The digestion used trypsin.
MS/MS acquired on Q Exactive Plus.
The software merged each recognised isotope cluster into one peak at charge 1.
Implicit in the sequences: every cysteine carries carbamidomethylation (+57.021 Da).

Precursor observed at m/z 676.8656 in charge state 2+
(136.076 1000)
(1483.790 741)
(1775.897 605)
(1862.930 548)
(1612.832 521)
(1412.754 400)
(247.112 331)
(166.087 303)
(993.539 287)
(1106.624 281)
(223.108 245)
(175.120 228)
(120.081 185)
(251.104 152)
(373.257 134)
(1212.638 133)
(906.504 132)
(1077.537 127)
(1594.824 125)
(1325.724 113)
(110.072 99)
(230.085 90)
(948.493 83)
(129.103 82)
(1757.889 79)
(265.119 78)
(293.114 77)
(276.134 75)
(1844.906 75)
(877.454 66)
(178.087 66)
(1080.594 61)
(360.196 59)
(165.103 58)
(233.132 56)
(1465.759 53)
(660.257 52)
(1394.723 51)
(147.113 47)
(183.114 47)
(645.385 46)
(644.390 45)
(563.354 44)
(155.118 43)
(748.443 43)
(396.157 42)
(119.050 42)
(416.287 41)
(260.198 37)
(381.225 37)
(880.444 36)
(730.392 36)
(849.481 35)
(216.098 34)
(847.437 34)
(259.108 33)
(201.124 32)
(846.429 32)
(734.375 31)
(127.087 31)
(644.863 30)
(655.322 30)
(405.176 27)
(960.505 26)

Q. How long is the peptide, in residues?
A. Residues: 13.

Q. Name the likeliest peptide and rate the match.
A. VM[Oxidation]ISGTGQFGVIK
Posterior probability: 99%

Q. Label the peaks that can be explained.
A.
mz,ion
247.112,b2
993.539,y10
1106.624,y11
120.081,imm F
906.504,y9
129.103,y1-18
360.196,b3
147.113,y1
183.114,b2-64
563.354,y5
748.443,y7
416.287,y4
260.198,y2
849.481,y8

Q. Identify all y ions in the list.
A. y1, y2, y4, y5, y7, y8, y9, y10 and y11.

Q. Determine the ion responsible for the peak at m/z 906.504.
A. Peak at m/z 906.504, assigned y9: the last 9 residues (GTGQFGVIK), charge 1+.

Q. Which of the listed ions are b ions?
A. b2 and b3.

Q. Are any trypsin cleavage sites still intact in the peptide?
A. The peptide contains none.